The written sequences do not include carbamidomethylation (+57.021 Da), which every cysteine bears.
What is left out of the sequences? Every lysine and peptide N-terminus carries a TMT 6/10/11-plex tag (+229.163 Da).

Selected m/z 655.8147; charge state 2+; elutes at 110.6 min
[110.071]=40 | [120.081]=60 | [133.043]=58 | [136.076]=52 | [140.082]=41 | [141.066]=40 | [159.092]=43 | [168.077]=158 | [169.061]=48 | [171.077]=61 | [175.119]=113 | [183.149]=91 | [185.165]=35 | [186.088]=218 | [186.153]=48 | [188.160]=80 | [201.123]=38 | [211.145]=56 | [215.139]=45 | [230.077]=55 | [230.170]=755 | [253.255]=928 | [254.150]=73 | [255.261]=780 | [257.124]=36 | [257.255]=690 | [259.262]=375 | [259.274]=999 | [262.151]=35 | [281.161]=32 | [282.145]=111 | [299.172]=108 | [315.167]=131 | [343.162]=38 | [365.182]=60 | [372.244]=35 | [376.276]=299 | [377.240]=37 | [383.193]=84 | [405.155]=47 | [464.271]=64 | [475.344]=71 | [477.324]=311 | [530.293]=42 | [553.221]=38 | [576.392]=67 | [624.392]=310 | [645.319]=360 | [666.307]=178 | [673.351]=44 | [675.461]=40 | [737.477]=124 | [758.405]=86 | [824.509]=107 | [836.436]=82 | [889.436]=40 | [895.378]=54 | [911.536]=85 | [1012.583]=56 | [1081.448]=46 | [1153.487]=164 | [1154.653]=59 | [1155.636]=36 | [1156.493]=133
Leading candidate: WNDIMCSR (fairly high, 90%)
Mods: only the fixed ones
Mass error: +2.9 ppm
Intensity explained: 19%
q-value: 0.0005
Source protein: C-type lectin domain family 10 member A (MGAL_10B023822, A0A8B6F8K4)
Neutral mass: 1309.615 Da
Residues the ladder does not order: none
What each peak is: {"imm. C(cam)": 133.043, "imm. W": 159.092, "y(1)": 175.119, "intact tag": 230.170, "y(2)": 262.151, "y(3)-17": 405.155, "b(2)": 530.293, "y(4)": 553.221, "b(3)": 645.319, "y(5)": 666.307, "b(4)": 758.405, "b(5)": 889.436, "y(7)": 895.378}

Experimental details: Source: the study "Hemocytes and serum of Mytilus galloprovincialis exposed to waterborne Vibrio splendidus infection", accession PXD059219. The sample was sourced from Mytilus galloprovincialis. Sample conditions: run type: fraction series; material: hemocytes; tmt mix: 5 control and 5 Vibrio splendidus infected pools; fraction: high pH fraction 6. Digestion: trypsin. For these measurements the instrument was LTQ Orbitrap Elite.